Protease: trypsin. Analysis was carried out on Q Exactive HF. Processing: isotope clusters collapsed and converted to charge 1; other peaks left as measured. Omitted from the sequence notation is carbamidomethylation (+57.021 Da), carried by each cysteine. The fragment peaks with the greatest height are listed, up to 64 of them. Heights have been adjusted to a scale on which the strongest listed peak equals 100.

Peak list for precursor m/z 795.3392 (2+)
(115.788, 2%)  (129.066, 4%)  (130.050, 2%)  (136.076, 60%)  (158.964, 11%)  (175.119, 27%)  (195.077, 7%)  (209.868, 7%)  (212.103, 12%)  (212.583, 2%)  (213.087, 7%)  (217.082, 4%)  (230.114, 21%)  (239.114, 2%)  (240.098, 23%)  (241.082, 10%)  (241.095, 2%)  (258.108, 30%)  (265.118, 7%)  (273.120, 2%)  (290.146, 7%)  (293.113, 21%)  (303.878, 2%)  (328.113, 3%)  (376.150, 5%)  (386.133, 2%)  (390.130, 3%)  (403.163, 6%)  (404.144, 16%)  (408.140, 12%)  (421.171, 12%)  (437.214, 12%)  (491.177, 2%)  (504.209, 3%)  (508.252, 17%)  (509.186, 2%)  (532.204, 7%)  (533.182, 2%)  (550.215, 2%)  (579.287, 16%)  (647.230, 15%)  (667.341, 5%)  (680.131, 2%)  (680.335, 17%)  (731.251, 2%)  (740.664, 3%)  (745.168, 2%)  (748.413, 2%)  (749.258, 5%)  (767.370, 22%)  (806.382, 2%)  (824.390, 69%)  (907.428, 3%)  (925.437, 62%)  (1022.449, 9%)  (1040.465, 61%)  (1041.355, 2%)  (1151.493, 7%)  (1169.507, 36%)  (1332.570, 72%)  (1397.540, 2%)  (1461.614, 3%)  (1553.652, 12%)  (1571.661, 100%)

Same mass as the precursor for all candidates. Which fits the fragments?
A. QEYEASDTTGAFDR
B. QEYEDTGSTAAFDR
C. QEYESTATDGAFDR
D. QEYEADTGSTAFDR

(B)

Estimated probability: 0.99
Peak identities:
y1: 175.119
y2: 290.146
y3: 437.214
y4: 508.252
y5: 579.287
y6: 680.335
y7: 767.370
y8: 824.390
y9: 925.437
y10: 1040.465
y11: 1169.507
y12: 1332.570
y13: 1461.614
b2: 258.108
b3: 421.171
b4: 550.215
y2-NH3: 273.120
y8-H2O: 806.382
y9-H2O: 907.428
y10-H2O: 1022.449
y11-H2O: 1151.493
b2-H2O: 240.098
b2-NH3: 241.082
b3-H2O: 403.163
b3-NH3: 404.144
b4-H2O: 532.204
b5-H2O: 647.230
b6-NH3: 749.258
b13-H2O: 1397.540
a2: 230.114
internal DT: 217.082
internal EY-CO: 265.118
internal EY: 293.113
internal YED-H2O: 390.130
internal YED: 408.140
internal YEDT: 509.186
imm(Y): 136.076